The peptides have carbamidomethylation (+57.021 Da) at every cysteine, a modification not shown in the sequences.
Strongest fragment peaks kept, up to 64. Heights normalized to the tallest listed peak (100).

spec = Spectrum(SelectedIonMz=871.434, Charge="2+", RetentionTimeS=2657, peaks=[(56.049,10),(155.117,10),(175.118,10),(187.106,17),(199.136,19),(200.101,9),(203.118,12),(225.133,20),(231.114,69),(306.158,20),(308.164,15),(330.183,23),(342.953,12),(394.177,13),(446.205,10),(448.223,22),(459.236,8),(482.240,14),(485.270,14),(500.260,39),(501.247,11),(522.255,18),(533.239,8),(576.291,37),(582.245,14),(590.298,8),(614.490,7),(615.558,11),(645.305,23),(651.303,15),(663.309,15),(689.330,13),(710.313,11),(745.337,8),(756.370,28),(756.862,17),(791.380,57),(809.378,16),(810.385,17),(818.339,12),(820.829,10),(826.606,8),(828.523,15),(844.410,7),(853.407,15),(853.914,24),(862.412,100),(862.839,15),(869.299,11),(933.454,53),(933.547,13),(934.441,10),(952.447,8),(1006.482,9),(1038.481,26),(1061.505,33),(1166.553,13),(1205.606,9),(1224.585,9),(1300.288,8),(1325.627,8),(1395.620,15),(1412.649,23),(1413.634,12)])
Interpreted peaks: y1 +R at 175.118 | y2 +M at 306.158 | y4 +AA at 448.223 | y6 +GA at 576.291 | y9 +SGA at 791.380 | y10 +A at 862.412 | y11 +A at 933.454 | y12 +Q at 1061.505 | y13 +Y at 1224.585 | y14 +T at 1325.627 | y14++ at 663.309 | y15 +S at 1412.649 | y16++ +V at 756.370 | b2 +MV at 231.114 | b3 +V at 330.183 | b7 at 809.378 | b10 +AAS at 1038.481 | b12 +GA at 1166.553 | y10-H2O at 844.410 | y12-H2O++ at 522.255 | y15-NH3 at 1395.620 | b5-H2O at 500.260 | b9-NH3 at 934.441 | a2 at 203.118 | VS internal at 187.106 | QA internal at 200.101
First choice: MVVSTYQAASGAGAAAMR (90%)
Modifications: none
Formula: C72H120N22O24S2
Monoisotopic mass: 1740.8287 Da
Explained intensity: 59%
Bonds covered: 13 of 17
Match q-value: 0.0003
From protein: aspartate-semialdehyde dehydrogenase (L484_005522, W9R0S2)
Protein positions: 192-209
Measured neutral mass: 1740.853 Da
Order not fixed by the main ion series: M1-V2, G11-A12, G13-A14

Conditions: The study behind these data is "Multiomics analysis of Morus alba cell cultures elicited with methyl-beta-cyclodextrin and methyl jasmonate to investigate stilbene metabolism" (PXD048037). Source organism: Morus alba. Proteins were proteolysed with trypsin. Which instrument and fragmentation? 6550 iFunnel Q-TOF LC/MS and CID.